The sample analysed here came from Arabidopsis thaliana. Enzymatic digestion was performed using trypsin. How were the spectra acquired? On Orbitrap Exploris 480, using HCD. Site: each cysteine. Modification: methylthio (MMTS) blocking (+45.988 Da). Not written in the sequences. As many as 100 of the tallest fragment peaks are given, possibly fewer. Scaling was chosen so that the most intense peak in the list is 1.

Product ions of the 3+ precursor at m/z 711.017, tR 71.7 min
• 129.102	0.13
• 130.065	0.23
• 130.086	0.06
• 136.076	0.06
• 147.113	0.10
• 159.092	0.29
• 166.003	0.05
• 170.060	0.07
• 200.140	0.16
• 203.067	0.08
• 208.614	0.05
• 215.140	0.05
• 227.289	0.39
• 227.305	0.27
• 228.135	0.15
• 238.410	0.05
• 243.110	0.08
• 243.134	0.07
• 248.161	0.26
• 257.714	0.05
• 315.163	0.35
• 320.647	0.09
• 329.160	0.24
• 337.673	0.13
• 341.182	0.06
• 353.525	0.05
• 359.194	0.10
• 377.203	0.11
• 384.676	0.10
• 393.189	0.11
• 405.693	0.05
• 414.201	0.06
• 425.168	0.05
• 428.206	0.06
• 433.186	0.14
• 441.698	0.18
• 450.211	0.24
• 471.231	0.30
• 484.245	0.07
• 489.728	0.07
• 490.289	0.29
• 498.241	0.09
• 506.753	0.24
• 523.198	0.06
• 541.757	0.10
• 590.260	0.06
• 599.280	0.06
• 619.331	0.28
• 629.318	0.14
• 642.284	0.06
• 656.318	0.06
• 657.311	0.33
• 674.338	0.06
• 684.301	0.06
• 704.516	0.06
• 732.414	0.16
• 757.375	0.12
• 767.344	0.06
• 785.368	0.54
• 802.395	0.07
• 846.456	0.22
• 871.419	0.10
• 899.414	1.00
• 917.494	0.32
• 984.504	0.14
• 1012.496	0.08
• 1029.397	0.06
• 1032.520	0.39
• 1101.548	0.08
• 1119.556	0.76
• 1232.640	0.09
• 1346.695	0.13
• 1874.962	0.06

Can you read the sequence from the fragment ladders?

Since the precursor at m/z 711.017 has charge 3+, its neutral mass is 2130.029 Da.

y series read C-terminus first; origin at water plus a proton (19.018):
y1 147.113: +128.095 = K
y2 248.161: +101.048 = T
y3 377.203: +129.042 = E
y4 490.289: +113.086 = L/I
y5 619.331: +129.042 = E
y6 732.414: +113.083 = L/I
y7 846.456: +114.042 = N
y8 917.494: +71.038 = A
y9 1032.520: +115.026 = D
y10 1119.556: +87.036 = S
y11 1232.640: +113.084 = L/I
y12 1346.695: +114.055 = N
Subtract the last y ion from the whole peptide (MH+): 784.34 = an unassigned stretch

For the b series, read from the N-terminus and start from a proton (1.007):
b? 471.231: +470.224 = an unassigned stretch
b? 657.311: +186.080 = W
b? 785.368: +128.057 = Q
b? 899.414: +114.046 = N
b? 1012.496: +113.082 = L/I

Putting the steps together: {470.224}WQNLSDANLELETK. This is not a full sequence. L = Leu or Ile.

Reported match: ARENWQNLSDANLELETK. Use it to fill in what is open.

AREN weighs 470.224, for the gap of 470.224.
The peptide's calculated mass is 2130.034 Da.

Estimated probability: 99%
Marked peaks: 899.414 (b7), 1119.556 (y10), 785.368 (b6), 1032.520 (y9), 657.311 (b5), 917.494 (y8), 471.231 (b4), 490.289 (y4), 159.092 (imm W), 619.331 (y5), 248.161 (y2), 450.211 (b7++), 329.160 (b5++), 506.753 (b8++), 846.456 (y7), 441.698 (b7-NH3++), 200.140 (internal NL-CO), 732.414 (y6), 228.135 (internal NL), 984.504 (a8), 629.318 (a5), 1346.695 (y12), 129.102 (y1-H2O), 757.375 (a6), 377.203 (y3), 393.189 (b6++), 541.757 (b9-NH3++), 359.194 (y3-H2O), 871.419 (a7), 384.676 (b6-NH3++), 147.113 (y1), 320.647 (b5-NH3++), 498.241 (b8-NH3++), 1232.640 (y11), 1012.496 (b8), 243.110 (internal QN), 1101.548 (y10-H2O), 203.067 (internal SD), 243.134 (internal LE), 130.086 (y1-NH3), 414.201 (internal DANL), 215.140 (internal LE-CO)